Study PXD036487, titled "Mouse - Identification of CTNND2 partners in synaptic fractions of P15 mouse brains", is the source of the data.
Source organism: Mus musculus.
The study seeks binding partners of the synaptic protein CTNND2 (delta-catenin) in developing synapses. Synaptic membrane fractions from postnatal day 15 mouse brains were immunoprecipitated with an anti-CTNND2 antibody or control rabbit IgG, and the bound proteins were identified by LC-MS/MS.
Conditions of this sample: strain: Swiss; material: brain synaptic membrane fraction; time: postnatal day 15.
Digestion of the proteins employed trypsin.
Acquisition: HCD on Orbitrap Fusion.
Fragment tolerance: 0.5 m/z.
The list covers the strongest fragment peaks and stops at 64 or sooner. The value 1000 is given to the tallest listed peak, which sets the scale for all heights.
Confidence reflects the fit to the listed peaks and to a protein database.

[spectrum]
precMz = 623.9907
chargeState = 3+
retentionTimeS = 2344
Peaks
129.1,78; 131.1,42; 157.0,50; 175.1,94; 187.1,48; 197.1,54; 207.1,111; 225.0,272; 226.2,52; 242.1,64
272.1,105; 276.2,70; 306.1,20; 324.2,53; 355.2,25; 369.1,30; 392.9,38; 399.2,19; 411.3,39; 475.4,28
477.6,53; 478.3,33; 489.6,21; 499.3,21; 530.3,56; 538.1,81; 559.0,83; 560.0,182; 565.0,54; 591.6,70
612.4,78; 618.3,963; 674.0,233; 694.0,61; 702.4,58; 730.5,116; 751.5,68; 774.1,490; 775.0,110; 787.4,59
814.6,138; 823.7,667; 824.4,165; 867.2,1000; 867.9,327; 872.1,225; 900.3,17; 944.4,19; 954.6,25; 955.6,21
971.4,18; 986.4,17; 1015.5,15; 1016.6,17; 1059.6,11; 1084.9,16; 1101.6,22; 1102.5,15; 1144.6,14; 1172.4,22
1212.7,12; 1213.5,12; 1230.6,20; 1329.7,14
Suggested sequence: HSVSIVESNLGVGRMER
Posterior probability: 99%
Modified residues: none | Formula: C77H132N26O26S | Calculated mass: 1868.9527 Da | Mass error: -1.3 ppm | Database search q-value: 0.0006 | Source protein: Rap guanine nucleotide exchange factor 2 (Rapgef2, Q8CHG7) | Residues: 1174-1190 | Measured neutral mass: 1868.950 Da | Residues the ladder does not order: V6-E7, S8-E16
Annotated peaks:
m/z 175.1: y1
m/z 560.0: y10++
m/z 674.0: y12++
m/z 730.5: y13++
m/z 774.1: y14++
m/z 823.7: y15++
m/z 867.2: y16++
m/z 225.0: b2
m/z 324.2: b3
m/z 157.0: y1-H2O
m/z 787.4: y7-NH3
m/z 1101.6: y10-NH3
m/z 814.6: y15-H2O++
m/z 207.1: b2-H2O
m/z 197.1: a2
m/z 618.3: precursor-H2O+++
m/z 1102.5: y10-NH3 M+1